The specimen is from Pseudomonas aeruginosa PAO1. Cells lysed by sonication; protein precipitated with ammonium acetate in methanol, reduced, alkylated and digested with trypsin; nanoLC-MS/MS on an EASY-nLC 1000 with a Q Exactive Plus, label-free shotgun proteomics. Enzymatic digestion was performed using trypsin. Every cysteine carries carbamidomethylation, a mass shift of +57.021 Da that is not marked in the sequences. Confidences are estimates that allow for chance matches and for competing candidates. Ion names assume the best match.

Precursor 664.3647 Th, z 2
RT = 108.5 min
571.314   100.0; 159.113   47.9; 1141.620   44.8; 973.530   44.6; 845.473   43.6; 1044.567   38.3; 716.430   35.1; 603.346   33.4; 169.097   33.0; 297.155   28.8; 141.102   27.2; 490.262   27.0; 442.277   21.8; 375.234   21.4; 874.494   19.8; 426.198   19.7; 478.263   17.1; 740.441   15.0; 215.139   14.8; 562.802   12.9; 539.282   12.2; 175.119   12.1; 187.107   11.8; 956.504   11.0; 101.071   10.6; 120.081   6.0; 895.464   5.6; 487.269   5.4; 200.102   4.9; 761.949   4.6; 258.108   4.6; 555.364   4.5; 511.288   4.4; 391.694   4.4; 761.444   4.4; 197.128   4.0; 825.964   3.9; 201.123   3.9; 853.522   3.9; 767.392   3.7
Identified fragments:
- y1 +R, 175.119
- y3 +SI, 375.234
- y4 +D, 490.262
- y5 +I, 603.346
- y6 +L, 716.430
- y7 +E, 845.473
- y8 +Q, 973.530
- y8 2+, 487.269
- y9 +A, 1044.567
- y10 +P, 1141.620
- y10 2+, 571.314
- b2 +SV, 187.107
- y8-NH3, 956.504
- y8-H2O 2+, 478.263
- y10-NH3 2+, 562.802
- b2-H2O, 169.097
- a2, 159.113
- int. VP, 197.128
- int. AQ, 200.102
- int. SI, 201.123
- int. QE, 258.108
- int. PAQ, 297.155
- int. PAQE, 426.198
- int. PAQEL, 539.282
- imm. Q, 101.071
Likeliest peptide: SVPAQELIDSIR (0.99)
Modified residues: none | Theoretical neutral mass: 1326.7143 Da | Matched intensity: 81% | Cleavages seen: 9 of 11 | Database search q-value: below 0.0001 | Species: Pseudomonas aeruginosa | Observed mass: 1326.715 Da